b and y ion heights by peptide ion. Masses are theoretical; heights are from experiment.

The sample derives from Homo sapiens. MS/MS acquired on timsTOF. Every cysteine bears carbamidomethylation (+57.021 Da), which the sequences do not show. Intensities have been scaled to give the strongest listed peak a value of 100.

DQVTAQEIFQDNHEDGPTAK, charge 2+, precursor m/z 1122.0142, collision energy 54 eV
<peaks>
'244.093': 50 b2+
'343.161': 40 b3+
'416.250': 55 y4+
'444.209': 42 b4+
'473.272': 87 y5+
'515.246': 52 b5+
'588.299': 42 y6+
'643.305': 87 b6+
'717.341': 20 y7+
'772.347': 37 b7+
'854.400': 100 y8+
'885.431': 38 b8+
'968.443': 20 y9+
'1032.500': 37 b9+
'1083.470': 27 y10+
'1211.529': 19 y11+
'1358.597': 17 y12+
'1471.681': 38 y13+
</peaks>

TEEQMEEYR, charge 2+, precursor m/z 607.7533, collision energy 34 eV
<peaks>
'231.098': 38 b2+
'338.182': 50 y2+
'360.140': 59 b3+
'467.225': 13 y3+
'488.199': 12 b4+
'596.267': 46 y4+
'619.239': 22 b5+
'727.308': 79 y5+
'748.282': 42 b6+
'855.367': 68 y6+
'984.409': 100 y7+
'1113.452': 21 y8+
</peaks>

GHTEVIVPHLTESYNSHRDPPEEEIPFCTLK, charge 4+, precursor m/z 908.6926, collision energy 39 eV
<peaks>
'296.135': 79 b3+
'425.178': 28 b4+
'485.759': 79 b9++
'524.246': 14 b5+
'592.825': 58 b11++
'637.330': 42 b6+
'730.361': 37 y12++
'736.399': 46 b7+
'765.396': 25 y6+
'833.452': 28 b8+
'951.461': 17 b17++
'977.970': 54 y16++
'1136.566': 100 y9+
'1160.039': 19 y19++
'1275.084': 67 y21++
'1331.626': 34 y22++
</peaks>

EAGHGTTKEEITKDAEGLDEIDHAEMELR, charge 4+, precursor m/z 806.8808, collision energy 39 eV
<peaks>
'258.108': 55 b3+
'443.216': 70 y7++
'452.189': 19 b5+
'500.729': 60 y8++
'621.793': 100 y10++
'735.848': 88 y12++
'749.363': 59 b14++
'885.425': 65 y7+
'921.912': 80 y16++
'985.960': 64 y17++
'1000.452': 55 y8+
'1040.464': 44 b10+
</peaks>

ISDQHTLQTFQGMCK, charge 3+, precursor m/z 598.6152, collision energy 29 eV
<peaks>
'385.670': 100 y6++
'495.205': 59 y4+
'500.223': 60 y8++
'623.264': 60 y5+
'675.818': 68 y11++
'682.315': 52 b6+
'770.332': 40 y6+
'795.400': 63 b7+
'840.877': 60 y14++
'871.380': 37 y7+
'923.458': 67 b8+
'999.439': 17 y8+
</peaks>

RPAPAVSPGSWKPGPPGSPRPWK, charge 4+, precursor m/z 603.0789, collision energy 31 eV
<peaks>
'325.198': 65 b3+
'493.288': 100 b5+
'588.320': 64 y11++
'592.357': 76 b6+
'679.389': 79 b7+
'683.399': 71 y5+
'694.875': 37 b14++
'788.923': 41 y14++
'817.434': 23 y15++
'827.452': 63 y7+
'865.960': 86 y16++
'909.476': 46 y17++
'920.495': 47 b10+
'924.505': 62 y8+
'1078.579': 25 y10+
'1106.574': 83 b11+
'1175.632': 40 y11+
</peaks>

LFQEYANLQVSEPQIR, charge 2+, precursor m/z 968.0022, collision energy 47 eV
<peaks>
'389.218': 84 b3+
'416.262': 84 y3+
'513.314': 100 y4+
'518.261': 46 b4+
'729.389': 95 y6+
'752.361': 92 b6+
'828.457': 32 y7+
'866.404': 22 b7+
'956.516': 63 y8+
'979.488': 12 b8+
'1069.600': 22 y9+
'1107.547': 40 b9+
'1183.643': 61 y10+
'1254.680': 57 y11+
'1417.743': 59 y12+
</peaks>

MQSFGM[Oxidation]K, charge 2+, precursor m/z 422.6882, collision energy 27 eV
<peaks>
'347.138': 69 b3+
'351.170': 100 y3+
'494.207': 23 b4+
'498.238': 36 y4+
'551.228': 56 b5+
'585.270': 69 y5+
'713.329': 51 y6+
</peaks>

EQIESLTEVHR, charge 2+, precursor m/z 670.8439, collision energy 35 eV
<peaks>
'258.108': 15 b2+
'312.178': 45 y2+
'371.193': 67 b3+
'540.289': 32 y4+
'641.337': 65 y5+
'754.421': 61 y6+
'841.453': 100 y7+
'930.441': 29 b8+
'970.495': 82 y8+
'1083.579': 22 y9+
'1166.569': 27 b10+
</peaks>

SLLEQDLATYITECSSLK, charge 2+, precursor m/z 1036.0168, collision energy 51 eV
<peaks>
'686.336': 100 b6+
'723.334': 81 y6+
'799.420': 38 b7+
'824.382': 55 y7+
'937.466': 54 y8+
'1100.529': 55 y9+
'1247.652': 30 b11+
'1272.614': 27 y11+
</peaks>

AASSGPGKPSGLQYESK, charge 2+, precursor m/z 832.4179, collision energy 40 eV
<peaks>
'363.187': 100 y3+
'526.251': 68 y4+
'528.241': 24 b7+
'656.336': 49 b8+
'767.393': 80 y6+
'824.415': 18 y7+
'840.421': 42 b10+
'1008.500': 46 y9+
'1136.595': 40 y10+
'1138.585': 72 b13+
</peaks>

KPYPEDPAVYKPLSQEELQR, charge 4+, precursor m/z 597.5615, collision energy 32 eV
<peaks>
'389.218': 53 b3+
'416.262': 52 y3+
'550.291': 100 y9++
'614.338': 15 y10++
'615.314': 15 b5+
'674.347': 95 y5+
'693.359': 85 b12++
'695.870': 45 y11++
'730.341': 36 b6+
'780.923': 33 y13++
'802.405': 26 y6+
'827.393': 32 b7+
'886.963': 49 y15++
'889.437': 41 y7+
'898.430': 25 b8+
'997.499': 35 b9+
'1099.574': 62 y9+
'1288.657': 19 b11+
</peaks>

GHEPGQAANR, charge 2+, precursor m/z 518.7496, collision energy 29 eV
<peaks>
'324.130': 23 b3+
'360.199': 27 y3+
'606.263': 23 b6+
'616.316': 36 y6+
'713.369': 100 y7+
'842.411': 22 y8+
</peaks>

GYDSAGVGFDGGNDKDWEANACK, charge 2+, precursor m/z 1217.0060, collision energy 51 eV
<peaks>
'307.143': 16 y2+
'492.223': 68 y4+
'551.210': 76 b6+
'563.261': 71 y5+
'650.278': 21 b7+
'692.303': 100 y6+
'878.383': 85 y7+
'1121.504': 35 y9+
</peaks>